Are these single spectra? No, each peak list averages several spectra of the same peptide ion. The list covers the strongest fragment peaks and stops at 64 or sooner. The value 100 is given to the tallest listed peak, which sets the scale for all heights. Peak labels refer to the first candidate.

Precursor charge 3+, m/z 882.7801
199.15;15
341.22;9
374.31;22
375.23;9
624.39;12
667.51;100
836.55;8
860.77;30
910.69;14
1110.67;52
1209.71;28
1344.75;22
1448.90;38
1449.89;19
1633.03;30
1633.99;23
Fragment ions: 374.31: y3, 667.51: y6, 860.77: y17²⁺, 910.69: y8, 1110.67: y10, 1209.71: y11, 1448.90: y14, 1449.89: y14+i, 1633.03: y16, 1633.99: y16+i
Call: DVAVGDPESGSPSPAAVAEDKPPVVQK
Estimated probability: 90%
PTMs: none; Molecular formula: C114H184N30O42; Intensity explained: 83%; Cleavages seen: 8 of 26; Residues whose order the peaks leave open: D1-G10, P12-S13, P14-A16, A18-E19, D20-K21, P22-V24, V25-K27

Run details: Sample from Zea mays. The peptide ions were fragmented by HCD. Expect fragment mass errors of up to 0.5 m/z.